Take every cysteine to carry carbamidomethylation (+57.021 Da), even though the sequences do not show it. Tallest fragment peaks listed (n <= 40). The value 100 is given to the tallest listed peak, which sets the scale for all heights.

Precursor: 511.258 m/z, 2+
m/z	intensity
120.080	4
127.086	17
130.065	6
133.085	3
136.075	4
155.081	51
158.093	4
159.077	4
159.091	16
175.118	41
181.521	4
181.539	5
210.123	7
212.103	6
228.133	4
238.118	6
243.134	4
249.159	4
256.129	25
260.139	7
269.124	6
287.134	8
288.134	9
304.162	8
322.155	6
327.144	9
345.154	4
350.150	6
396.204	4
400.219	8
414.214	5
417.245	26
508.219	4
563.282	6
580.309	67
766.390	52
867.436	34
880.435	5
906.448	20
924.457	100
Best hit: PGTWYLER
Conf.: 99%
Calculated mass: 1020.5029 Da
Matched intensity: 90%
Bond coverage: 7 of 7
Taxon: Mus musculus
Ions assigned:
120.080	4	unknown
127.086	17	a2
130.065	6	unknown
133.085	3	unknown
136.075	4	imm. Y
155.081	51	b2
158.093	4	y1-NH3
159.077	4	int(GT)
159.091	16	imm. W
175.118	41	y1
181.521	4	unknown
181.539	5	unknown
210.123	7	unknown
212.103	6	unknown
228.133	4	a3
238.118	6	b3-H2O
243.134	4	int(LE)
249.159	4	unknown
256.129	25	b3
260.139	7	int(TW-CO)
269.124	6	unknown
287.134	8	y2-NH3
288.134	9	int(TW)
304.162	8	y2
322.155	6	int(WY-CO)
327.144	9	int(GTW-H2O)
345.154	4	int(GTW)
350.150	6	int(WY)
396.204	4	unknown
400.219	8	y3-NH3
414.214	5	unknown
417.245	26	y3
508.219	4	int(GTWY)
563.282	6	y4-NH3
580.309	67	y4
766.390	52	y5
867.436	34	y6
880.435	5	unknown
906.448	20	y7-H2O
924.457	100	y7

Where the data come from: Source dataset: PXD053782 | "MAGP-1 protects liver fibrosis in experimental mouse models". The sample was sourced from Mus musculus. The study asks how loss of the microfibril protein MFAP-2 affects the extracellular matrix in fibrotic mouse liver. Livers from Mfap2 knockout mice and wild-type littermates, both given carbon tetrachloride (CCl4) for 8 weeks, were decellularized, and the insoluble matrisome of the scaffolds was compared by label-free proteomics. Recorded for this sample: material: liver extracellular matrix scaffold; genotype: wild type (Mfap2+/+ littermate); treatment: carbon tetrachloride (CCl4) injection; time: 8 weeks of CCl4; extract: decellularized insoluble matrix, in-solution digest. Proteolytic enzyme: trypsin. The fragmentation method was HCD, and the measurements were made on LTQ Orbitrap Elite.